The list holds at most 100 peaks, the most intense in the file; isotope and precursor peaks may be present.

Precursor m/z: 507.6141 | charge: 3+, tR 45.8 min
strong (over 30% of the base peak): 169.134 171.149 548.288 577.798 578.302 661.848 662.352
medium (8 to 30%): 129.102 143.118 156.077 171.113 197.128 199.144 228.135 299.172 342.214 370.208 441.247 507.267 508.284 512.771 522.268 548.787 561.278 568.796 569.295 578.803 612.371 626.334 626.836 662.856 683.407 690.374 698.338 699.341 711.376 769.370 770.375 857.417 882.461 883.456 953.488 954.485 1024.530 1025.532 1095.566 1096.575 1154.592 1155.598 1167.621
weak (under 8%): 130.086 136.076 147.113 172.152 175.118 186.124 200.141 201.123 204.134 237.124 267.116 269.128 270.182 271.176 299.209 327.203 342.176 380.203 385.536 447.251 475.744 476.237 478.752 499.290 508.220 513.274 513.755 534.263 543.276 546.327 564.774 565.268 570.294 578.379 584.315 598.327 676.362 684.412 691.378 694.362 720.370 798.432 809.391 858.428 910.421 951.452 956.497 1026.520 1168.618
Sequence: VVAGVAAALAHK[GG]YH
Estimated confidence: 99%
Modifications: a diglycine remnant of ubiquitin on K12
Elemental formula: C69H109N21O18
Calculated monoisotopic mass: 1519.8259 Da
Cleavages seen: 12 of 13
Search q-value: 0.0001
Peak identities: 171.149 is a(2); 661.848 is y(12) 2+; 662.352 is y(12) 2+ M+1; 548.288 is y(9) 2+; 769.370 is y(5); 199.144 is b(2); 143.118 is int(VA-CO); 698.338 is y(4); 171.113 is int(VA); 953.488 is y(7); 228.135 is int(VAG); 882.461 is y(6); 156.077 is y(1); 1024.530 is y(8); 626.334 is y(11) 2+; 548.787 is y(9) 2+ M+1; 770.375 is y(5) M+1; 1095.566 is y(9); 626.836 is y(11) 2+ M+1; 299.172 is int(AGVA); 662.856 is y(12) 2+ M+2; 1025.532 is y(8) M+1; 512.771 is y(8) 2+; 954.485 is y(7) M+1; 711.376 is y(13) 2+; 561.278 is y(3); 1096.575 is y(9) M+1; 699.341 is y(4) M+1; 299.209 is a(4); 513.274 is y(8) 2+ M+1; 172.152 is a(2) M+1; 327.203 is b(4); 136.076 is immonium Y; 270.182 is b(3); 380.203 is int(HK[GG])
Likely co-fragmented peptide: KAEIGIAM[Oxidation]GSGTAVAK, charge 3, m/z 507.28; its peaks: 147.113 is y(1); 200.141 is b(2); 499.290 is b(5); 546.327 is y(6); 612.371 is b(6); 683.407 is b(7); 690.374 is y(8)

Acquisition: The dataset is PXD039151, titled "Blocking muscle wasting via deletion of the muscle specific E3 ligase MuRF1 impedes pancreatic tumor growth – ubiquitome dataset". Source organism: Mus musculus. Sample conditions: material: tibialis anterior muscle (pooled); extract: diGly (K-ε-GG) ubiquitin remnant peptide enrichment. The peptides result from digestion with trypsin. The fragmentation method was HCD, and the measurements were made on Orbitrap Fusion Lumos.